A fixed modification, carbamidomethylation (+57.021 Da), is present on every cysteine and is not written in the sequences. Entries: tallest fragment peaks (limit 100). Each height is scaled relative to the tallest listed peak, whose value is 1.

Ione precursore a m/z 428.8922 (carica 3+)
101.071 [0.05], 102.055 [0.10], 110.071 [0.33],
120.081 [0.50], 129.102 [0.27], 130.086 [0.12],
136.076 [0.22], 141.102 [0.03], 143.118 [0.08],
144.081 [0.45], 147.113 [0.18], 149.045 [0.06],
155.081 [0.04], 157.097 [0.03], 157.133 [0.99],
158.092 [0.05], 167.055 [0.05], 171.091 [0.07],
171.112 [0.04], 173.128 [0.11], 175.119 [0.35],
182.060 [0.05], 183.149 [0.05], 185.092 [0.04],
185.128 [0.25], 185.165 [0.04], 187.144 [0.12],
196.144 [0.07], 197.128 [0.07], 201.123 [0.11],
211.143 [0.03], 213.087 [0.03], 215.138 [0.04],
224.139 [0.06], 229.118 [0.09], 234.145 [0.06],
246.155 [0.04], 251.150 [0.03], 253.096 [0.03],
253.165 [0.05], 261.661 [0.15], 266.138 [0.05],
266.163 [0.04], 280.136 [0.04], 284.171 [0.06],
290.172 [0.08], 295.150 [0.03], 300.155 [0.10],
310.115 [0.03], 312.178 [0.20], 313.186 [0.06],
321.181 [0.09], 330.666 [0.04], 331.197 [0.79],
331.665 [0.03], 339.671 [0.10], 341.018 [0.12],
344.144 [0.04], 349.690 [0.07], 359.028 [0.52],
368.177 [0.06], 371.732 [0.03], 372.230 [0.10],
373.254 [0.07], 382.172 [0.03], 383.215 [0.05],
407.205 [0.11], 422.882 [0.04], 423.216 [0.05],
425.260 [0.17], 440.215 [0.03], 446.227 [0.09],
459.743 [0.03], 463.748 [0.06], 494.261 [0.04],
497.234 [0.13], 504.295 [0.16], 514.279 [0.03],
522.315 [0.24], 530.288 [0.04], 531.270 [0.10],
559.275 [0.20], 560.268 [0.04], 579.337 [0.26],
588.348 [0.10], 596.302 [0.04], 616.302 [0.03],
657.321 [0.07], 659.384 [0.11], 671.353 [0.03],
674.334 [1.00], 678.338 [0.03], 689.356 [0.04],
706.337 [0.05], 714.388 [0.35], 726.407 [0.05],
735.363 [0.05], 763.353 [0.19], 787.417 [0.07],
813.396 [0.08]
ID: LRCEFGPLHR - 0.99
Mods: only the fixed ones; Formula: C56H89N19O14S; Mass error: -0.7 ppm; Bonds covered: 6 of 9; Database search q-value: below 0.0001; Protein: Integrin alpha-5 (Itga5, P11688); Position in protein: 923-932; Neutral mass: 1283.655 Da; Residues the ladder does not order: L1-E4
Peak labels: 102.055 immonium E, 110.071 immonium H, 120.081 immonium F, 158.092 y(1)-NH3, 175.119 y(1), 253.165 b(2)-NH3, 261.661 y(4)(2+), 280.136 b(4)(2+), 290.172 y(5)(2+), 295.150 y(2)-NH3, 312.178 y(2), 423.216 parent-NH3(3+), 425.260 y(3), 522.315 y(4), 579.337 y(5), 678.338 a(5), 706.337 b(5), 726.407 y(6), 735.363 a(6), 763.353 b(6)
Likely co-fragmented peptide: ALDLDPSK [z=2] - 147.113 y(1), 185.128 b(2), 234.145 y(2), 300.155 b(3), 331.197 y(3), 446.227 y(4), 674.334 y(6), 787.417 y(7)

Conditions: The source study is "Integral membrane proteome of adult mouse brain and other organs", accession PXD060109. The sample comes from Mus musculus. The sample: genotype: wild type; material: bladder; extract: integral membrane fraction (carbonate-extracted); time: adult. Enzyme: trypsin.